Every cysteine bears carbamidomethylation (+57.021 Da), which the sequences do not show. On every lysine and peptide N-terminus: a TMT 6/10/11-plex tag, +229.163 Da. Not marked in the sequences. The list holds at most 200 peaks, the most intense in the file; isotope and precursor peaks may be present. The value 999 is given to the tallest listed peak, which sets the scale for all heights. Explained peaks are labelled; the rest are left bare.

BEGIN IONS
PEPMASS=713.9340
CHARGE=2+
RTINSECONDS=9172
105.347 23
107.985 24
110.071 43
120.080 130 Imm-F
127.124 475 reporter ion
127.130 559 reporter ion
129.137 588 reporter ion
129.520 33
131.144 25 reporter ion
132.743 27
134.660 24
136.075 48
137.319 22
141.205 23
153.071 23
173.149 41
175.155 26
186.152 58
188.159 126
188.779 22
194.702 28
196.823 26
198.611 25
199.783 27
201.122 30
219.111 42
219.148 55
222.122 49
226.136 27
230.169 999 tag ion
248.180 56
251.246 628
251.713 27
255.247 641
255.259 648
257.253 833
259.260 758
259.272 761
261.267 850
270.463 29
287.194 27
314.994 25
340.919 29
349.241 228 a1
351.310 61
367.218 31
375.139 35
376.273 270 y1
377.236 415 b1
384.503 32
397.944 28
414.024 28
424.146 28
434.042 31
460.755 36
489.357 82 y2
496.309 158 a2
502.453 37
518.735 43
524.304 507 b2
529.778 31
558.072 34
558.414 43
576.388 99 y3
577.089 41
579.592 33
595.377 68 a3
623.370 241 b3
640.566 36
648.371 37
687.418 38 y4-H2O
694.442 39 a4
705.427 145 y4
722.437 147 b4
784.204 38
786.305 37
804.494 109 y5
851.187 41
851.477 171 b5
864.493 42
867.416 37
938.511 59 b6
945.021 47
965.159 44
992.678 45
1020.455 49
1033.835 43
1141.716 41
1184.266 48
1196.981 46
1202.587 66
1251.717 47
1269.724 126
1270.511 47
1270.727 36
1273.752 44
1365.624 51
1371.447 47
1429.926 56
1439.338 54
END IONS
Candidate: FFVVESLK (confidence 99%)
Modifications: only the fixed ones; Monoisotopic mass: 1425.8637 Da; Error: -7.2 ppm; Explained intensity: 41%; Cleavages seen: 7 of 7; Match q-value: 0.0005; Taxon: Mytilus galloprovincialis; Measured neutral mass: 1425.853 Da

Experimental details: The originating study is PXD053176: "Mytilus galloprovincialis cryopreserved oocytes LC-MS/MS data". Material from Mytilus galloprovincialis was analysed. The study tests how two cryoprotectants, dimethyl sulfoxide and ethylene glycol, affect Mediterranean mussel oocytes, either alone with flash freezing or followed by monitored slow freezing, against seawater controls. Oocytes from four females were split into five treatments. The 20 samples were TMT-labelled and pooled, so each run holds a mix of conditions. Conditions of this sample: material: oocytes; multiplexed conditions: seawater control, DMSO 1.5 M, ethylene glycol 1.5 M, each cryoprotectant with flash freezing or monitored slow freezing; fraction: 7. Proteins were proteolysed with trypsin. The instrument was LTQ Orbitrap Elite.